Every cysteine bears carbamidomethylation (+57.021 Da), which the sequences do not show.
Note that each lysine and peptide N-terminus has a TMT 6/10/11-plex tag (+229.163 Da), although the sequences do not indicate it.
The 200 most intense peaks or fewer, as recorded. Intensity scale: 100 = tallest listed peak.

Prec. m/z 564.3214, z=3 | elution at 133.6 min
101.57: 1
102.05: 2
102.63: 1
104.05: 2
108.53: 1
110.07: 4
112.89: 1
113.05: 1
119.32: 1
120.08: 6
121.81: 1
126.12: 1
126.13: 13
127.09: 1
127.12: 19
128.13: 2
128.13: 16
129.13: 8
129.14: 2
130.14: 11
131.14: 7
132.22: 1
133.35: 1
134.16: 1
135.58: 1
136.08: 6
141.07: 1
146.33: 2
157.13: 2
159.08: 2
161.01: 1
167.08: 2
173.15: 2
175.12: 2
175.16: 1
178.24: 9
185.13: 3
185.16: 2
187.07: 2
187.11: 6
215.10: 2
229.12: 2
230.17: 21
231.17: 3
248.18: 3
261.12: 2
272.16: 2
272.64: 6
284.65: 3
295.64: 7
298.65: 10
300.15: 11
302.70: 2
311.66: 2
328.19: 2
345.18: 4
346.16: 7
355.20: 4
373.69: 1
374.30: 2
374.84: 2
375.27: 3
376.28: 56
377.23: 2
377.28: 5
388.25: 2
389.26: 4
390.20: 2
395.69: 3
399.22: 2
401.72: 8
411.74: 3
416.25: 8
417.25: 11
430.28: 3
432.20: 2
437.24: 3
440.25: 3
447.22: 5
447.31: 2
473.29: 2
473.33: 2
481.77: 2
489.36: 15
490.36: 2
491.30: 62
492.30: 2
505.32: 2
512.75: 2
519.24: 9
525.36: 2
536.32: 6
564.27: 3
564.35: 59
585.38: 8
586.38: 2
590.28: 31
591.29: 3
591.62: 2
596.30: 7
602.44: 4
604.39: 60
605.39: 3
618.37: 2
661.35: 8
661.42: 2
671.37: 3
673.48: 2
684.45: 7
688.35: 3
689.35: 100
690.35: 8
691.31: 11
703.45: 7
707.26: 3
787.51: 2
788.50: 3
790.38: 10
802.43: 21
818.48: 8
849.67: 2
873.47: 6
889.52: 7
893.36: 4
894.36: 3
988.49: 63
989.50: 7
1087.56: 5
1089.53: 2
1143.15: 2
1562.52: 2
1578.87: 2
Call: CEAVIADVLDK, probability 99%
Precursor mass error: +2.8 ppm; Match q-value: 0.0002; Protein's organism: Felis catus; Residues the ladder does not order: none
Fragment ions: 376.28 = y1, 491.30 = y2, 604.39 = y3, 302.70 = y3(2+), 703.45 = y4, 818.48 = y5, 889.52 = y6, 390.20 = b1, 519.24 = b2, 590.28 = b3, 689.35 = b4, 802.43 = b5, 873.47 = b6, 988.49 = b7, 1087.56 = b8, 473.29 = y2-18, 586.38 = y3-18, 661.35 = a4, 157.13 = int. IA-28, 159.08 = int. AD-28, 185.13 = int. IA, 187.07 = int. AD, 187.11 = int. DV-28, 215.10 = int. DV, 229.12 = int. LD, 300.15 = int. EAV, 328.19 = int. DVL, 399.22 = int. VIAD, 102.05 = immonium E, 230.17 = whole tag, 126.12 = reporter ion, 126.13 = reporter ion, 127.12 = reporter ion, 128.13 = reporter ion, 128.13 = reporter ion, 129.13 = reporter ion, 129.14 = reporter ion, 130.14 = reporter ion, 131.14 = reporter ion, 231.17 = whole tag iso1, 377.28 = y1 iso1, 492.30 = y2 iso1, 591.29 = b3 iso1, 605.39 = y3 iso1, 690.35 = b4 iso1, 989.50 = b7 iso1

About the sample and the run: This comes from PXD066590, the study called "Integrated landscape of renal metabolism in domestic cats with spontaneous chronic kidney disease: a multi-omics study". This one is from Felis catus. Sample details: material: kidney cortex. Protease: trypsin. The instrument in this experiment was Orbitrap Fusion Lumos.